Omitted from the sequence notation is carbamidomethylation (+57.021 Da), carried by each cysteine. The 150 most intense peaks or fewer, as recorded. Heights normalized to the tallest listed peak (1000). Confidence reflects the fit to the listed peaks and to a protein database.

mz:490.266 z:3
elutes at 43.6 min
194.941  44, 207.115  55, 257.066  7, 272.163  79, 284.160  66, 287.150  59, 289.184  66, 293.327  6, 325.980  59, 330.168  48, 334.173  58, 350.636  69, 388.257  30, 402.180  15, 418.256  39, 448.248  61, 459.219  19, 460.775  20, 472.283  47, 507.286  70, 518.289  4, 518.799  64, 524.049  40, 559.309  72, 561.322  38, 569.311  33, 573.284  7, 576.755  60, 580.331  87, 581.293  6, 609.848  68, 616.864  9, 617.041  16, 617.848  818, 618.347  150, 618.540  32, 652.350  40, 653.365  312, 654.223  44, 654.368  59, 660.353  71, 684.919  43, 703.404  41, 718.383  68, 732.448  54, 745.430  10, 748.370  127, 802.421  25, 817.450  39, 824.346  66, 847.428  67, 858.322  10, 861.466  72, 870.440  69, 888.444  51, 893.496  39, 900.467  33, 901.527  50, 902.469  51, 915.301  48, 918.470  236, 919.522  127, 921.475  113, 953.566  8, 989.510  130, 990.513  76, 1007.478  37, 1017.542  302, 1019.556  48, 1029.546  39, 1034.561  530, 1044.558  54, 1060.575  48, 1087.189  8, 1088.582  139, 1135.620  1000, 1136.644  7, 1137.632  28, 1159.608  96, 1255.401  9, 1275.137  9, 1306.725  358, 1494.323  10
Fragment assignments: y3 +AAK (289.184), y4 +V (388.257), y8 (919.522), y9 +D (1034.561), y10 +T (1135.620), y11 2+ +V (617.848), y12 2+ +A (653.365), b3 +YAV (334.173), y3-NH3 (272.163), y8-H2O (901.527), y9-NH3 (1017.542), y10-H2O 2+ (559.309), a2 (207.115), int(TDL) (330.168), y11 2+ M+1 (618.347)
Peptide call: YAVTDLFRDVAAK
Estimated confidence: high
Alternatives: n/a
Modified residues: none
Calculated monoisotopic mass: 1467.7722 Da
Matched intensity: 50%
Bond coverage: 7 of 12
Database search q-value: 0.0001
Protein match: Large ribosomal subunit protein bL17 (rplQ, A5FN14)
Protein positions: 74-86
Protein's organism: Flavobacterium johnsoniae

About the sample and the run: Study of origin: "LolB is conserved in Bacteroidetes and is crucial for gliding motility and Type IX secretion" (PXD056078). The sample was prepared from Flavobacterium johnsoniae. Protease used: trypsin. Instrument of acquisition: timsTOF Pro.